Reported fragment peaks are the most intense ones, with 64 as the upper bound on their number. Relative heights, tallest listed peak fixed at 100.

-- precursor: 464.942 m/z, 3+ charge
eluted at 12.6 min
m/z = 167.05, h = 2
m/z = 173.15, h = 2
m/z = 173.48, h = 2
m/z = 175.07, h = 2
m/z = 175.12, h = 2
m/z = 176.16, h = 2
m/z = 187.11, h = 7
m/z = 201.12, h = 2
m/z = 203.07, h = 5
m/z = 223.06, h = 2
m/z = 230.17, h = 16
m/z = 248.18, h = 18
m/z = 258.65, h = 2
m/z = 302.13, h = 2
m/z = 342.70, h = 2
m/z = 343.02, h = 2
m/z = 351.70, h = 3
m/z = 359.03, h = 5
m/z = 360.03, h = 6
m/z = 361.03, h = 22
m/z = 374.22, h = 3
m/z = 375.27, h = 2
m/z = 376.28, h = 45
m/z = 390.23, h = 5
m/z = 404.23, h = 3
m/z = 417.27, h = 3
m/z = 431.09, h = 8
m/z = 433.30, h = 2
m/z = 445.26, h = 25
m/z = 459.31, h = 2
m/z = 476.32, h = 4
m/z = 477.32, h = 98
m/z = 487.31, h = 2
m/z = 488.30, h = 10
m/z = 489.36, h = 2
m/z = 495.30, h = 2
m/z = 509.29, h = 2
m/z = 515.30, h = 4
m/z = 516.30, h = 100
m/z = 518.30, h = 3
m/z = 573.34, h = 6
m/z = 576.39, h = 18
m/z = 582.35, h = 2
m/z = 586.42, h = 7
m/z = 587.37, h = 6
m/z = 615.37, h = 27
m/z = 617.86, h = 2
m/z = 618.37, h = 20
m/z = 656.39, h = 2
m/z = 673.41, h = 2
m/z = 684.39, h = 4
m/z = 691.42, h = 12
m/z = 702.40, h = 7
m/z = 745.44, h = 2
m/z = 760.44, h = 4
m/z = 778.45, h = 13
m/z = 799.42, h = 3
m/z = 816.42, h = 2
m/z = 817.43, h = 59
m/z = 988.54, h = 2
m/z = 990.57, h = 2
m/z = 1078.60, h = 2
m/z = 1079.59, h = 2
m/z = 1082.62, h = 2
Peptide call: (+229.16)-SGAAVSDVTK(+229.16)
Confidence: high, 99%
Could also be: none
Chemical formula: C54[13C]8H107N13[15N]2O20 | Calculated monoisotopic mass: 1391.8026 Da | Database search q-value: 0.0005 | Species: Chlamydomonas reinhardtii | Precursor neutral mass: 1391.804 Da
Peak identities:
internal-SD-CO 175.07
internal-VS 187.11
internal-VT 201.12
internal-SD 203.07
cleaved tag 230.17
internal-VSD 302.13
b2+ 374.22
y1+ 376.28
a3+ 417.27
b3+ 445.26
y2+ 477.32
a4+ 488.30
b4+ 516.30
y3+ 576.39
a5+ 587.37
b5+ 615.37
y4-H2O+ 673.41
b6-H2O+ 684.39
y4+ 691.42
b6+ 702.40
y5-H2O+ 760.44
y5+ 778.45
b7-H2O+ 799.42
b7+ 817.43

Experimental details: Species: Chlamydomonas reinhardtii. Sample conditions: material: extracellular vesicles from culture medium. Protein digestion was performed with trypsin. Setup: Orbitrap Fusion, HCD.